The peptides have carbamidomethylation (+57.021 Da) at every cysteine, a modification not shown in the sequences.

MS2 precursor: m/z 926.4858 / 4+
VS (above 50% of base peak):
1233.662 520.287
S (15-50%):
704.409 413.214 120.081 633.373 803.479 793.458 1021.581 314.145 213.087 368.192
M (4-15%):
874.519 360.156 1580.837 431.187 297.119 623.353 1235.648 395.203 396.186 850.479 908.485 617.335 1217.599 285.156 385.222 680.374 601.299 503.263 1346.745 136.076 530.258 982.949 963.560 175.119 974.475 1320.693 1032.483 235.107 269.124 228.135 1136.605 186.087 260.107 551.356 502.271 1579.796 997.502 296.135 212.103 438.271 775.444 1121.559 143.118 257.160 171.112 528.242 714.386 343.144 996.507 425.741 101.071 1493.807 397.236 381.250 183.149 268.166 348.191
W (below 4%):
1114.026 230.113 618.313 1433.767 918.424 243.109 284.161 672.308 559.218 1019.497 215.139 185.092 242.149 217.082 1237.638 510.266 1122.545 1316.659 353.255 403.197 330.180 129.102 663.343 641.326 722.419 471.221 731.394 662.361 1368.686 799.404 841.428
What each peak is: 175.119 [y1 +R] | 520.287 [y4 +PTF] | 633.373 [y5 +I] | 704.409 [y6 +A] | 803.479 [y7 +V] | 874.519 [y8 +A] | 1021.581 [y9 +F] | 1136.605 [y10 +D] | 1233.662 [y11 +P] | 617.335 [y11 2+] | 1346.745 [y12 +I] | 1493.807 [y13 +F] | 1580.837 [y14 +S] | 186.087 [b2 +QG] | 243.109 [b3 +G] | 314.145 [b4 +A] | 413.214 [b5 +V] | 510.266 [b6 +P] | 623.353 [b7 +I] | 680.374 [b8 +G] | 793.458 [b9 +I] | 850.479 [b10 +G] | 963.560 [b11 +I] | 1320.693 [b15] | 1433.767 [b16 +I] | 502.271 [y4-H2O] | 503.263 [y4-NH3] | 296.135 [b4-H2O] | 297.119 [b4-NH3] | 395.203 [b5-H2O] | 396.186 [b5-NH3] | 662.361 [b8-H2O] | 663.343 [b8-NH3] | 775.444 [b9-H2O] | 101.071 [a1] | 385.222 [a5] | 143.118 [AV-CO internal] | 171.112 [AV internal] | 185.092 [PD-CO internal] | 212.103 [QT-H2O internal] | 213.087 [PD internal] | 215.139 [TI internal] | 217.082 [SE internal] | 228.135 [GAV internal] | 230.113 [QT internal] | 235.107 [SF internal] | 242.149 [AVA internal] | 260.107 [MQ internal] | 268.166 [AVP internal] | 285.156 [IGN internal] | 330.180 [ISF-H2O internal] | 348.191 [ISF internal] | 360.156 [PDF internal] | 381.250 [AVPI internal] | 438.271 [PIGIG internal] | 530.258 [PDFAV internal] | 551.356 [PIGIGI internal] | 601.299 [PDFAVA internal] | 120.081 [immonium F]
Best match: QGGAVPIGIGIGNADISEMQTISFIPDFAVAIPTFR
Match probability: 99%
Modified residues: none | Chemical formula: C168H264N42O50S | Precursor error: +0.4 ppm | Explained intensity: 78% | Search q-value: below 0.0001 | Protein's organism: Mus musculus | Precursor neutral mass: 3701.914 Da

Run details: The sample under study is from Mus musculus. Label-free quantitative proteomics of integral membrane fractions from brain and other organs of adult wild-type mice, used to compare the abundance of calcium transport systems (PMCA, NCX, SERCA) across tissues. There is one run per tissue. The sample: genotype: wild type; material: bladder; extract: integral membrane fraction (carbonate-extracted); time: adult. The peptides come from proteins digested with trypsin.